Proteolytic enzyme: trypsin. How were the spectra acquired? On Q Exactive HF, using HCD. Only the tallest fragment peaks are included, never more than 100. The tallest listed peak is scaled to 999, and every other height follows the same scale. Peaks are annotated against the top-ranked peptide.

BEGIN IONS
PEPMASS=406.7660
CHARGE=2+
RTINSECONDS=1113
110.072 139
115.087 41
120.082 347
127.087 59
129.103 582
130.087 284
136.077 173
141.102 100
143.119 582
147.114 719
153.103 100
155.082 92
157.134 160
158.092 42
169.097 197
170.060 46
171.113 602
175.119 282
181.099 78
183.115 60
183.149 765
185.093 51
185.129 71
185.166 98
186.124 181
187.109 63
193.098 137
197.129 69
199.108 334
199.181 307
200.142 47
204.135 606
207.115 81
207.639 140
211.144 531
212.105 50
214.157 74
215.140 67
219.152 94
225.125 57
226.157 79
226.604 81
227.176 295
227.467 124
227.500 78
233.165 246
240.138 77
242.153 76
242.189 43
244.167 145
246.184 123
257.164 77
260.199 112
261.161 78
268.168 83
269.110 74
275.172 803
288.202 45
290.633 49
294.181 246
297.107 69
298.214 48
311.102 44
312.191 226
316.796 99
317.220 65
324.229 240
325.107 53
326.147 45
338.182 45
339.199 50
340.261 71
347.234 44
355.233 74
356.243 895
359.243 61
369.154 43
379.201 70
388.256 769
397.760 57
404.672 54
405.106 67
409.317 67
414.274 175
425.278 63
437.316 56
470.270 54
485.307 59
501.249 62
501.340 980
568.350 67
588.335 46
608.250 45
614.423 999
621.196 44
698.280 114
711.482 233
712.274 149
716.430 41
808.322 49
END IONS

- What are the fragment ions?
  129.103 y1-H2O, 130.087 y1-NH3, 147.114 y1, 157.134 int IA-CO, 171.113 a2, 181.099 b2-H2O, 183.149 int PL-CO, 185.129 int IA, 186.124 y2-H2O, 187.109 y2-NH3, 199.108 b2, 199.181 int LI-CO, 204.135 y2, 211.144 int PL, 227.176 int LI, 257.164 y3-H2O, 275.172 y3, 294.181 b3-H2O, 298.214 int IIA, 312.191 b3, 324.229 int PLI, 340.261 int LII, 355.233 int IIAG, 356.243 y7++, 388.256 y4, 397.760 precursor-H2O++, 425.278 b4, 437.316 int PLII, 501.340 y5, 614.423 y6, 711.482 y7

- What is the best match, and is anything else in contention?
  #1 TPLIIAGK (prob. 99%)

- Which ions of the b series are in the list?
  b2, b3 and b4.

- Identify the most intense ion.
  That's y6 at m/z 614.423, in other words the last 6 residues (LIIAGK), charge 1+.

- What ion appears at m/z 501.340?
  The peak at m/z 501.340 belongs to y5, i.e. the last 5 residues (IIAGK), charge 1+.

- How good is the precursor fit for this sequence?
  The deviation from the calculated m/z of 406.7656 is +0.9 ppm.